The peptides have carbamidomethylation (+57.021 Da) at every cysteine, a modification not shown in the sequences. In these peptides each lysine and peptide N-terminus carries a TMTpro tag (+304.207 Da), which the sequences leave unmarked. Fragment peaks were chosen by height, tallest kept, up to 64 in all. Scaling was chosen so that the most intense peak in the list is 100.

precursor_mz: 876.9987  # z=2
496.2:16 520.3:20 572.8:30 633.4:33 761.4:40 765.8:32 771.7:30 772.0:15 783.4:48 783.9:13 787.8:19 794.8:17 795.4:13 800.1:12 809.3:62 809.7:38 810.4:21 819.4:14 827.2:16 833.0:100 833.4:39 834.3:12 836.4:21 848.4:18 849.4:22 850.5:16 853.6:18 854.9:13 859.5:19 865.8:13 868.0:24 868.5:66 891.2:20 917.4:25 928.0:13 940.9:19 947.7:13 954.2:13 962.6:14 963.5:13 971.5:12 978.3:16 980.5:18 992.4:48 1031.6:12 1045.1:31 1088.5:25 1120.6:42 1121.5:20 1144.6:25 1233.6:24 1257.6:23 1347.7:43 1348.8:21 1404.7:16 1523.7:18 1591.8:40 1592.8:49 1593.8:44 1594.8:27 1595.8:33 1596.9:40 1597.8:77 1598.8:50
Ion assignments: y4 = 496.2, y7 = 836.4, y9 = 992.4, y10 = 1120.6, y11 = 1233.6, y12 = 1347.7, b2 = 520.3, b3 = 633.4, b4 = 761.4, b7 = 1031.6, b8 = 1144.6, b9 = 1257.6, b10 = 1404.7, y7-NH3 = 819.4, b6 or y8-H2O = 917.4, prec-H2O²⁺ = 868.0, y10 M+1 = 1121.5, y12 M+1 = 1348.8
Best match: TNIQGVNLLFSSR (prob. 0.99)
Mods: only the fixed ones; Calculated monoisotopic mass: 1751.9855 Da; Cleavages seen: 9 of 12; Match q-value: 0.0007; Order taken from the database: G5-V6, S11-R13

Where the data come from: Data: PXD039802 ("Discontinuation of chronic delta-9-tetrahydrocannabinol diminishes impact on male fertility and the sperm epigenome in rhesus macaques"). Biological source: Macaca mulatta. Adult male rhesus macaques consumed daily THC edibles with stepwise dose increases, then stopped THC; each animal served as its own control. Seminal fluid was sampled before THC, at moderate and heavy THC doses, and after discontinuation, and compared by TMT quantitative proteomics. Recorded for this sample: run type: fraction series; material: seminal fluid; mixed conditions: pre-THC, moderate THC, heavy THC and post-discontinuation samples plus pooled reference. Digestion protease: trypsin. The instrument in this experiment was Orbitrap Fusion. Expect fragment mass errors of up to 0.5 m/z.